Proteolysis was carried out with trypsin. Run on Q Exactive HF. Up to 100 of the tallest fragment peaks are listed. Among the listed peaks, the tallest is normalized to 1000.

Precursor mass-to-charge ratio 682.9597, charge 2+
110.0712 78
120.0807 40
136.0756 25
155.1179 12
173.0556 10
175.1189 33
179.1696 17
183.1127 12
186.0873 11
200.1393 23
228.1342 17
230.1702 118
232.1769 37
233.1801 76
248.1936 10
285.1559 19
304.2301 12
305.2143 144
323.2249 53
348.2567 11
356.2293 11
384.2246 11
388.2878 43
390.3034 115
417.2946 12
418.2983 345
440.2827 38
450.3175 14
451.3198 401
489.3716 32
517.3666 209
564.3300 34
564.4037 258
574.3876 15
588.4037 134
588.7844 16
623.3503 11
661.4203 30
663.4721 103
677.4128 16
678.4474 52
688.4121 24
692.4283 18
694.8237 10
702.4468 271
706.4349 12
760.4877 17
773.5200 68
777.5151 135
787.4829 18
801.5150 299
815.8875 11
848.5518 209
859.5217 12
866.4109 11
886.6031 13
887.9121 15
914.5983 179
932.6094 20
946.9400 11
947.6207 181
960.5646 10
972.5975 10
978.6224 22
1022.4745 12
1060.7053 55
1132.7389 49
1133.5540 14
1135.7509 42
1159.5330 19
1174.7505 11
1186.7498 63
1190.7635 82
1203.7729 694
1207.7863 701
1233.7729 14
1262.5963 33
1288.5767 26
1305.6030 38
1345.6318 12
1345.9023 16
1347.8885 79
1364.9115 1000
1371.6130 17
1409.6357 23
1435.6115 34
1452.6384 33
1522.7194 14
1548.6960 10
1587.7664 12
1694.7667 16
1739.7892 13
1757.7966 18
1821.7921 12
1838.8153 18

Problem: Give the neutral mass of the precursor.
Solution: The expression (m/z − 1.00728) × 2 evaluates to 1363.905 Da.

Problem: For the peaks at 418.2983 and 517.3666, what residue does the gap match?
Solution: Spacing 99.0683 -> valine (V), residue mass 99.0684.

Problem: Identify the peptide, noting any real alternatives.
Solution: [+304.2071]-LVANVLK[+304.2071]
Match confidence: 0.99

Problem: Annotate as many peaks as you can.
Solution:
- 285.1559: VAN internal
- 305.2143: cleaved tag
- 384.2246: VANV internal
- 390.3034: a1
- 418.2983: b1
- 451.3198: y1
- 489.3716: a2
- 517.3666: b2
- 564.4037: y2
- 588.4037: b3
- 663.4721: y3
- 702.4468: b4
- 760.4877: y4-NH3
- 773.5200: a5
- 777.5151: y4
- 801.5150: b5
- 848.5518: y5
- 886.6031: a6
- 914.5983: b6
- 947.6207: y6
- 1364.9115: precursor

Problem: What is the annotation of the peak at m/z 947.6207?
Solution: m/z: 947.6207 | Ion: y6 | Description: the last 6 residues (VANVLK), charge 1+